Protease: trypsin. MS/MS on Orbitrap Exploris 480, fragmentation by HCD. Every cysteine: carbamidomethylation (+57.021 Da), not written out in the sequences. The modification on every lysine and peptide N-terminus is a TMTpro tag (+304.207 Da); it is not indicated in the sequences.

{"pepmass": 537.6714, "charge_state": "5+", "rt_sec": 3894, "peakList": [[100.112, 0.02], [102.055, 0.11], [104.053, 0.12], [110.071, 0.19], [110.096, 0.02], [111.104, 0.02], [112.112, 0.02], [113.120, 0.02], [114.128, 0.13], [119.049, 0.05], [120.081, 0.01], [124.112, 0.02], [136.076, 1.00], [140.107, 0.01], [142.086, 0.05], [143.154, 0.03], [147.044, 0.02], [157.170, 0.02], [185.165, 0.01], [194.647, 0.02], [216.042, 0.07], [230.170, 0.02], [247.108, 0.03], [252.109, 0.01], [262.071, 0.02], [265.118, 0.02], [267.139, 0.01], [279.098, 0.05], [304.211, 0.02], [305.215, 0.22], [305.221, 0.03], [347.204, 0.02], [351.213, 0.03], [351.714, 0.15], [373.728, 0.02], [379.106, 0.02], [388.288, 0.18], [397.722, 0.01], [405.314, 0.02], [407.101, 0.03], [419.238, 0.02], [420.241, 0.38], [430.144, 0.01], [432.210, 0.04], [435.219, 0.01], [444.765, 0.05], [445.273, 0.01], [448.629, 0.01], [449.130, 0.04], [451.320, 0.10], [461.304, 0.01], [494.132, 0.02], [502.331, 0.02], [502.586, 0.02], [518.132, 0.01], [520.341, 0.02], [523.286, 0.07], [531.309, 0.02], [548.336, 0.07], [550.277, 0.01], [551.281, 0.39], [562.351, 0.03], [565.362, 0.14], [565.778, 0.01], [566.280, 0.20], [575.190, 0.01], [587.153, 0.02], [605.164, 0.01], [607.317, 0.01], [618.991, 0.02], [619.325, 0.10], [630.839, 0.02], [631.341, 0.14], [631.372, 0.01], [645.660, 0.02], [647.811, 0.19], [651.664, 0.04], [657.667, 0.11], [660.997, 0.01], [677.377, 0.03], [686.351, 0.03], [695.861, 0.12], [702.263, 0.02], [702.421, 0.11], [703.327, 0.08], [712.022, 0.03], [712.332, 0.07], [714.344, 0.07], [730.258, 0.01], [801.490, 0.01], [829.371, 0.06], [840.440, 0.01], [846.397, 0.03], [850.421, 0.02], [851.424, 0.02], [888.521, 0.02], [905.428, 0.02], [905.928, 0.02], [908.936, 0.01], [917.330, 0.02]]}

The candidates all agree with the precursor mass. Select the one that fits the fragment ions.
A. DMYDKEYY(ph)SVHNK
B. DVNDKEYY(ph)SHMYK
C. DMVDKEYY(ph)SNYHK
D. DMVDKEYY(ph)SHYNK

A - DMYDKEYY(ph)SVHNK. Matched b and y ion counts: 20 for A, 2 for B, 4 for C and 5 for D.

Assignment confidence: very likely
Runners-up: DMYDKEY(ph)YSVHNK - long shot
Peak assignments, assuming the first: 102.06 [immonium E], 104.05 [immonium M], 110.07 [immonium H], 136.08 [immonium Y], 216.04 [immonium Y(ph)], 252.11 [HN internal], 279.10 [YD internal], 305.22 [tag ion], 351.71 [y3++], 379.11 [YY(ph)-CO internal], 407.10 [YY(ph) internal], 420.24 [b1+], 432.21 [y7+++], 444.77 [y5++], 451.32 [y1+], 494.13 [YY(ph)S internal], 523.29 [a2+], 548.34 [y2-NH3+], 551.28 [b2+], 562.35 [KE internal], 565.36 [y2+], 566.28 [y6++], 619.33 [y9+++], 631.34 [b5++], 647.81 [y7++], 657.67 [y10+++], 677.38 [DKE internal], 686.35 [a3+], 695.86 [b6++], 702.42 [y3+], 703.33 [y8-H2O++], 712.02 [y11+++], 712.33 [y8++], 714.34 [b3+], 801.49 [y4+], 829.37 [b4+], 840.44 [YDKE internal], 888.52 [y5+]